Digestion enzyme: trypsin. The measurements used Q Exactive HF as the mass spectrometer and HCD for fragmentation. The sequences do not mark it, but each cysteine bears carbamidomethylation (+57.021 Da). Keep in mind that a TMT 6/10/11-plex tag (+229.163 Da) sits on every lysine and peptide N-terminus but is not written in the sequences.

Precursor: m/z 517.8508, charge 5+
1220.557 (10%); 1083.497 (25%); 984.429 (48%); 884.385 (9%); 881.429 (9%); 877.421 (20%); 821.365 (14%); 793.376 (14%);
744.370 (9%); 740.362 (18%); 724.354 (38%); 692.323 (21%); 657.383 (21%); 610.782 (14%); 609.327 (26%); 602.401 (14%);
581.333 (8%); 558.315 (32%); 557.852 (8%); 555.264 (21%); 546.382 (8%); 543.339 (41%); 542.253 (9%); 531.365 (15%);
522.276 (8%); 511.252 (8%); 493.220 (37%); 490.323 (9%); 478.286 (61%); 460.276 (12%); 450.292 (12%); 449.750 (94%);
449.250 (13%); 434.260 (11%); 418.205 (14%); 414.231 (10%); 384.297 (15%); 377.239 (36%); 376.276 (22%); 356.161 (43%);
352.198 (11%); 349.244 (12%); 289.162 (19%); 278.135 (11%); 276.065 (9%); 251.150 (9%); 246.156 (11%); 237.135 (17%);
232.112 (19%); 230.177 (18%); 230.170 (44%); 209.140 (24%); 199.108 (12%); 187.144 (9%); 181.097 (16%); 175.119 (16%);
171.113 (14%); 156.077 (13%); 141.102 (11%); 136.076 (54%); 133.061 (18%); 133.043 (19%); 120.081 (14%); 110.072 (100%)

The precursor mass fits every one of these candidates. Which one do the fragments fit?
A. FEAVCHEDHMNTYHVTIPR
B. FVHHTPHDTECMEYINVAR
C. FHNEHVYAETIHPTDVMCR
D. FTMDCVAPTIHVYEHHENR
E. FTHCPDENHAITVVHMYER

D
How many b and y ions match? 2 for A, 3 for B, 2 for C, 18 for D and 3 for E.

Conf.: 99%
Annotation: y1+ +R at 175.119, y2+ +N at 289.162, y3+ +E at 418.205, y4+ +H at 555.264, y4++ at 278.135, y5+ +H at 692.323, y6+ +E at 821.365, y7+ +Y at 984.429, y8+ +V at 1083.497, y8++ at 542.253, y9+ +H at 1220.557, y9++ at 610.782, y12+++ +PTI at 511.252, b1+ +F at 377.239, b2+ +T at 478.286, b3+ +M at 609.327, b4+ +D at 724.354, b5+ +C at 884.385, y13-NH3++ at 793.376, b2-H2O+ at 460.276, a1+ at 349.244, a2+ at 450.292, a3+ at 581.333, internal-VA at 171.113, internal-PT-H2O at 181.097, internal-PT at 199.108, internal-HV-CO at 209.140, internal-HV at 237.135, internal-IH at 251.150, internal-DC at 276.065, internal-TIH at 352.198, internal-PTIH at 449.250, Imm-H at 110.072, Imm-F at 120.081, Imm-C(cam) at 133.043, Imm-Y at 136.076, intact tag at 230.170